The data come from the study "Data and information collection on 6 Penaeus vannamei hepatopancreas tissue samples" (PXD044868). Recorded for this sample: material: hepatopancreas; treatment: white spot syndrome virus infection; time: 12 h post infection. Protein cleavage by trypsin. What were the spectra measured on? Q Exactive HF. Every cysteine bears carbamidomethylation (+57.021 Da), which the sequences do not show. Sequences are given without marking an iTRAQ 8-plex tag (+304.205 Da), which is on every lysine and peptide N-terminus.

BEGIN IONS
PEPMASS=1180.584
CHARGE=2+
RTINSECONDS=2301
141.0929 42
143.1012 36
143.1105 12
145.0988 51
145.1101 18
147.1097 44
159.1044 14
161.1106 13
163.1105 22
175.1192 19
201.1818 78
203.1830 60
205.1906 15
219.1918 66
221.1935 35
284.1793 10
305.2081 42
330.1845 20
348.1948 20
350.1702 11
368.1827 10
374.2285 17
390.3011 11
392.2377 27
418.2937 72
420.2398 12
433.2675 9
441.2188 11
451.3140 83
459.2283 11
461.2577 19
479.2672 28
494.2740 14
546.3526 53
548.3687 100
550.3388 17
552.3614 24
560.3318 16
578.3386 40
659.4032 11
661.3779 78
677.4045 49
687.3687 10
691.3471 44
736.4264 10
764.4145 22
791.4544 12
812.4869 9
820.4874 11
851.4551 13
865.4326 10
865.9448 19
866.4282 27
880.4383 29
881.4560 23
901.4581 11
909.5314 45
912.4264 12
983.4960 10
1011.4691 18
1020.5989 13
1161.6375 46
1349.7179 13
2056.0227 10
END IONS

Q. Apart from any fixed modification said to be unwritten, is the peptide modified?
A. None.

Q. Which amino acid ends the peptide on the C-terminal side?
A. Lysine (K)

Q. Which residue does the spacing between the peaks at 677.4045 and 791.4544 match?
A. Measured gap 114.0499 versus residue mass 114.0429: a match to asparagine (N).

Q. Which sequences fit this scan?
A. SSVWSCPVGSSMNPEK, probability 0.99

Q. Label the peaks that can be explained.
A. 305.21 intact tag, 392.24 b1, 451.31 y1, 461.26 b2-H2O, 479.27 b2, 550.34 a3, 560.33 b3-H2O, 578.34 b3, 659.40 y3-H2O, 677.40 y3, 764.41 b4, 791.45 y4, 851.46 b5, 1011.47 b6, 1349.72 y10

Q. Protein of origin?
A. Endothelin-converting enzyme 1 (C7M84_021305, A0A3R7LPK0), residues 786 to 801.

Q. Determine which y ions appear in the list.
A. y1, y3, y4 and y10.

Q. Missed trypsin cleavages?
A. Missed cleavages: none.